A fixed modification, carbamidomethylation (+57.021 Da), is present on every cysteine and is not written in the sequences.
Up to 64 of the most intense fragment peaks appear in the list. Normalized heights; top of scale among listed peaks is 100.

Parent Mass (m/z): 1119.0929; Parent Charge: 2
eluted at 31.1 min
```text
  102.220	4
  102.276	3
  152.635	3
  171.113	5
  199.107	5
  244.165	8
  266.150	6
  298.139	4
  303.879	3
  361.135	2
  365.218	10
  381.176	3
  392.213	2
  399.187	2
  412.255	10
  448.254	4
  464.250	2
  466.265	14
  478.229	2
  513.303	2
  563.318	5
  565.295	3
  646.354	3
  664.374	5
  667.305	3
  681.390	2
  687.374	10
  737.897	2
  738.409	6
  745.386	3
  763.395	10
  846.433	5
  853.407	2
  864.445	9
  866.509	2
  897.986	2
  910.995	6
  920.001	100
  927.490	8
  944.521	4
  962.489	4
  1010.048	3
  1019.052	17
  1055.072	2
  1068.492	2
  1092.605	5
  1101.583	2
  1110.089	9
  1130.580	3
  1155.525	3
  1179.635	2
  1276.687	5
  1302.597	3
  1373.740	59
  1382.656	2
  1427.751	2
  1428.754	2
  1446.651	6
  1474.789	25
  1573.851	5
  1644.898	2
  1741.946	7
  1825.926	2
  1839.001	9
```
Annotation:
* 244.165 = y2
* 412.255 = y4
* 513.303 = y5
* 681.390 = y7
* 738.409 = y8
* 866.509 = y9
* 1092.605 = y11
* 1179.635 = y12
* 1276.687 = y13
* 1373.740 = y14
* 687.374 = y14(2+)
* 1474.789 = y15
* 737.897 = y15(2+)
* 1573.851 = y16
* 1644.898 = y17
* 1741.946 = y18
* 1839.001 = y19
* 920.001 = y19(2+)
* 1019.052 = y21(2+)
* 298.139 = b3
* 399.187 = b4
* 763.395 = b8
* 864.445 = b9
* 1825.926 = b19
* 910.995 = y19-H2O(2+)
* 1010.048 = y21-H2O(2+)
* 381.176 = b4-H2O
* 478.229 = b5-H2O
* 745.386 = b8-H2O
* 846.433 = b9-H2O
* 1110.089 = prec-H2O(2+)
* 171.113 = AV internal
* 199.107 = PT internal
* 266.150 = PPA internal
* 365.218 = PPAV internal
* 464.250 = PTPPA internal
* 466.265 = PPAVT internal
* 563.318 = PTPPAV internal
Best hit: EAPTPPAVTPPSPEKGPATPAPK
Match confidence: 0.99
PTMs: none
Calculated monoisotopic mass: 2236.1739 Da
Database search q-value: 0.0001
Protein: Nascent polypeptide-associated complex subunit alpha, muscle-specific form (NACA, E9PAV3)
Protein positions: 1612-1634
Species: Homo sapiens
Observed mass: 2236.171 Da
Order taken from the database: E1-A2, P13-E14, P17-A18, P20-A21, P22-K23

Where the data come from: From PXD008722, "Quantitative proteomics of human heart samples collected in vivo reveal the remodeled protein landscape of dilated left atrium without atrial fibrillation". The sample was taken from Homo sapiens. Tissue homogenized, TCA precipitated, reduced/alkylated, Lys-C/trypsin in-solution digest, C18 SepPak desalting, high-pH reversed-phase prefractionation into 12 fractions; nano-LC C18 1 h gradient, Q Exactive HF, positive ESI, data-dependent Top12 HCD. The sample: material: right atrium biopsy; clinical group: mitral valve regurgitation; fraction: 4. The protease used was trypsin. The fragmentation method was HCD.